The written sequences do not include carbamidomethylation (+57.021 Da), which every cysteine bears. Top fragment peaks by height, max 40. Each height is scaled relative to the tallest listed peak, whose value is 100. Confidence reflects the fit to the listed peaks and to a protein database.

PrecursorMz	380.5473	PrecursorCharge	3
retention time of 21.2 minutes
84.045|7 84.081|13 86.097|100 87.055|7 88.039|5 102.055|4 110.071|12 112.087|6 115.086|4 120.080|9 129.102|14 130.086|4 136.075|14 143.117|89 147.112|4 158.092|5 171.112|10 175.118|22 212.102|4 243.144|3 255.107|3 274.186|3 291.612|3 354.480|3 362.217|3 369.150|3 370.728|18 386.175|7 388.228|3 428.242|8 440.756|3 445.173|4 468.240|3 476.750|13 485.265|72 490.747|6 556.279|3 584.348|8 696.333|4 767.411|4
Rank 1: GLNDRVPNVR (prob. 99%)
Molecular formula: C47H82N18O15; Calculated monoisotopic mass: 1138.6207 Da; Intensity explained: 76%; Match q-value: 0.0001; Measured neutral mass: 1138.620 Da
Assigned peaks: 175.118 y1 +R; 274.186 y2 +V; 388.228 y3 +N; 243.144 y4++ +P; 584.348 y5 +V; 370.728 y6++ +R; 428.242 y7++ +D; 485.265 y8++ +N; 171.112 b2 +GL; 556.279 b5 +NDR; 158.092 y1-NH3; 362.217 y6-NH3++; 476.750 y8-NH3++; 143.117 a2; 212.102 int(PN); 386.175 int(NDR); 86.097 L/I immonium; 87.055 N immonium; 88.039 D immonium; 112.087 R-NH3 immonium

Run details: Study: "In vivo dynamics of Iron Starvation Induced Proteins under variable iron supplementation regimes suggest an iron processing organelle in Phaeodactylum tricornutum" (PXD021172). The analysed material came from Phaeodactylum tricornutum. Sample conditions: material: cells. Proteins were subjected to digestion with trypsin. MS/MS acquired on Q Exactive Plus.